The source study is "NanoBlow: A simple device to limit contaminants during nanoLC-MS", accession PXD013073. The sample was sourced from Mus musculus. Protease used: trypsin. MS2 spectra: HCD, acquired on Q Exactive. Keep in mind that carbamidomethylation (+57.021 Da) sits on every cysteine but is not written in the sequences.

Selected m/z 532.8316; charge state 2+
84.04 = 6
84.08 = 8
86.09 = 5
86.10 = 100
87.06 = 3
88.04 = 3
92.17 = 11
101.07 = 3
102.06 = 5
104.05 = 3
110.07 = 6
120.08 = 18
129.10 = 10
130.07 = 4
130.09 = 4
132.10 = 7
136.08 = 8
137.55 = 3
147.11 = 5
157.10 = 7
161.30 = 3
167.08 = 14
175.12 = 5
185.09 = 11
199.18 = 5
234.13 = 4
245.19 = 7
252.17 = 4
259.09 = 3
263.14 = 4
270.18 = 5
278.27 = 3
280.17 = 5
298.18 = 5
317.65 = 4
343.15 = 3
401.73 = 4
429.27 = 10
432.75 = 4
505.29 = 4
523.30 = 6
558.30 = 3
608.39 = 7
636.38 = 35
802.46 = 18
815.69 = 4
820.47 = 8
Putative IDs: {"RAPPTLPSIL": "90%"}
PTMs: none
Calculated mass: 1063.6390 Da
Error: +9.1 ppm
Intensity explained: 61%
Cleavages seen: 4 of 9
Source protein: Voltage-gated potassium channel KCNC3 (Kcnc3, Q63959)
Residues: 760-769
Species: Mus musculus
Neutral mass: 1063.649 Da
Residues the ladder does not order: R1-T5, P7-S8
Peak assignments:
84.04 = 6 unknown
84.08 = 8 unknown
86.09 = 5 unknown
86.10 = 100 imm L/I
87.06 = 3 unknown
88.04 = 3 unknown
92.17 = 11 unknown
101.07 = 3 unknown
102.06 = 5 unknown
104.05 = 3 unknown
110.07 = 6 unknown
120.08 = 18 unknown
129.10 = 10 unknown
130.07 = 4 unknown
130.09 = 4 unknown
132.10 = 7 y(1)
136.08 = 8 unknown
137.55 = 3 unknown
147.11 = 5 unknown
157.10 = 7 int. PS-CO
161.30 = 3 unknown
167.08 = 14 int. PS-H2O
175.12 = 5 unknown
185.09 = 11 int. PS
199.18 = 5 unknown
234.13 = 4 unknown
245.19 = 7 y(2)
252.17 = 4 unknown
259.09 = 3 unknown
263.14 = 4 unknown
270.18 = 5 unknown
278.27 = 3 unknown
280.17 = 5 int. LPS-H2O
298.18 = 5 int. LPS
317.65 = 4 unknown
343.15 = 3 unknown
401.73 = 4 b(8)-H2O++
429.27 = 10 y(4)
432.75 = 4 unknown
505.29 = 4 b(5)-H2O
523.30 = 6 b(5)
558.30 = 3 unknown
608.39 = 7 a(6)
636.38 = 35 b(6)
802.46 = 18 b(8)-H2O
815.69 = 4 unknown
820.47 = 8 b(8)